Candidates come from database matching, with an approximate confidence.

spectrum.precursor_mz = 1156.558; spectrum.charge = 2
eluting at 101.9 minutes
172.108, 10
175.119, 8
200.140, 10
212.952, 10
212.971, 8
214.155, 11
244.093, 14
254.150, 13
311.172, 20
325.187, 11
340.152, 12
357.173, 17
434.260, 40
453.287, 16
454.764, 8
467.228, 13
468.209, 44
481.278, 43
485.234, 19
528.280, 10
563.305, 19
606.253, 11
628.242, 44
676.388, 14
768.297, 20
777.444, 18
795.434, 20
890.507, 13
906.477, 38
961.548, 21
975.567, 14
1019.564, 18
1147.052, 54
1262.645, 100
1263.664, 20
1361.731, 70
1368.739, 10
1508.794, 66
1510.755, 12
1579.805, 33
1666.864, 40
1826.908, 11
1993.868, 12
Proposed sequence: QLDQC[Carbamidomethyl]SAFVNEIETIESSLK picked at isotope +1
ID confidence: 90%
Mods: carbamidomethylation on C5
Intensity explained: 68%
Organism: Homo sapiens
What each peak is: {"y11": 1262.65, "y12": 1361.73, "y13": 1508.79, "precursor-H2O 2+": 1147.05, "b4-NH3": 468.21, "b5-NH3": 628.24, "y4": 434.26, "y15": 1666.86, "y8": 906.48, "y14": 1579.81, "y5": 563.31, "b4": 485.23, "y9": 1019.56, "y7": 777.44, "b3": 357.17, "y6": 676.39, "internal DQ": 244.09, "b4-H2O": 467.23, "b3-NH3": 340.15, "y16": 1826.91, "a2": 214.16}

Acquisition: Derived from Homo sapiens. Conditions of this sample: material: lung tissue; clinical group: adjacent non-malignant lung tissue; method: nanoLC-MS/MS, Q Exactive Plus, data-dependent, label-free. Proteins were proteolysed with trypsin. The technique used to fragment the peptides was HCD.